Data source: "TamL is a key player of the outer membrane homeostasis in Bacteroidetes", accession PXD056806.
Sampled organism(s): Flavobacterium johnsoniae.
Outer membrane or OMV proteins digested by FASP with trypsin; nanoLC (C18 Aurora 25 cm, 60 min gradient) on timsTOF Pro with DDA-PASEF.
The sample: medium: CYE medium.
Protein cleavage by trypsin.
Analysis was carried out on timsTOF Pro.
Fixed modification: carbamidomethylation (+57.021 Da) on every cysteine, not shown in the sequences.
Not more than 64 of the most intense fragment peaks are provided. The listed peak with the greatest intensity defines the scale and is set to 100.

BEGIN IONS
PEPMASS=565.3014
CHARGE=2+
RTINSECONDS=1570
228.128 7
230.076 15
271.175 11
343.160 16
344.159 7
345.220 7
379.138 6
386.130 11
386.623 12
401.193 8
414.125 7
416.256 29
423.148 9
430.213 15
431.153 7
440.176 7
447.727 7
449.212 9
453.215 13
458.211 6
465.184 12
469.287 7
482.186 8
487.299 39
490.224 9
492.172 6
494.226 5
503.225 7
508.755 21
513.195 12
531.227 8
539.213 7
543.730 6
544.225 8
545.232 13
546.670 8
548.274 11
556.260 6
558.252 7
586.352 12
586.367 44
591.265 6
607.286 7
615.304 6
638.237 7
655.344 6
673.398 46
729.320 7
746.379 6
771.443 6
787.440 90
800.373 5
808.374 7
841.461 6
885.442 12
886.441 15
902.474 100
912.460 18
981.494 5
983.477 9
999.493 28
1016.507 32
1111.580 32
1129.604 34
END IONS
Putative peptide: INDNSVAAGIR (0.99)
Modified residues: none
Chemical formula: C46H80N16O17
Calculated mass: 1128.5887 Da
Precursor mass error: -0.4 ppm
Share of listed intensity explained: 53%
Bonds covered: 8 of 10
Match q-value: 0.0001
Protein: Iron complex outermembrane recepter protein (SAMN05444388_105210, A0A1M5P2F0)
Organism: Flavobacterium johnsoniae
Measured neutral mass: 1128.588 Da
Order taken from the database: G9-R11
Peak identities: 345.220 y3, 416.256 y4, 487.299 y5, 586.367 y6, 673.398 y7, 787.440 y8, 902.474 y9, 1016.507 y10, 508.755 y10++, 343.160 b3, 271.175 y2-NH3, 885.442 y9-NH3, 999.493 y10-NH3, 440.176 b4-NH3, 230.076 ND internal, 431.153 NDNS internal